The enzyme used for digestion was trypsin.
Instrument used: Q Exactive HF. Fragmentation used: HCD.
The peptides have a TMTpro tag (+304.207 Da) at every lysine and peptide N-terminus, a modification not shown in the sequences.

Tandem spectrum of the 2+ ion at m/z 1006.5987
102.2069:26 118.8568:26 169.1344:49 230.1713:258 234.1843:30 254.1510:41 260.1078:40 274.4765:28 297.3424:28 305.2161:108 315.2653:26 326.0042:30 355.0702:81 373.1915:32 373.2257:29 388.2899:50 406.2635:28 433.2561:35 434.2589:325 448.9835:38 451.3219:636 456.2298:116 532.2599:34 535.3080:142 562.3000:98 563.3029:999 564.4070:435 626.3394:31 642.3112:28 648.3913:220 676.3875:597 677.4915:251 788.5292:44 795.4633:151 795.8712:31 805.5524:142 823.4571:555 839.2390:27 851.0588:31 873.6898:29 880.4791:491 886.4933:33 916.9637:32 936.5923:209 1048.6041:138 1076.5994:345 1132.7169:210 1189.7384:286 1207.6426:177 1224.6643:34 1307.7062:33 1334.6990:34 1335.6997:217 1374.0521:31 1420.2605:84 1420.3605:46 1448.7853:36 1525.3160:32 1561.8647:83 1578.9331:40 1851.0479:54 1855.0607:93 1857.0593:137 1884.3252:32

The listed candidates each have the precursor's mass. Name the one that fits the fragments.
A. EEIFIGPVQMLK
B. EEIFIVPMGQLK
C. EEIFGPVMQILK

Answer: C, EEIFGPVMQILK. Ion types: b and y; matched: 10 for A, 10 for B and 18 for C.

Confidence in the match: 99%
Peak assignments:
563.3029	b2
451.3219	y1
676.3875	b3
823.4571	b4
880.4791	b5
564.4070	y2
1076.5994	b7
434.2589	b1
1189.7384	y8
677.4915	y3
648.3913	a3
1335.6997	b9
1132.7169	y7
936.5923	y5
1207.6426	b8
795.4633	a4
535.3080	a2
805.5524	y4
1048.6041	a7
456.2298	int PVMQ
305.2161	whole tag
1561.8647	b11
788.5292	y4-NH3
254.1510	int GPV
260.1078	int MQ
1578.9331	y11
1448.7853	b10
1307.7062	a9
373.1915	int MQI
406.2635	a1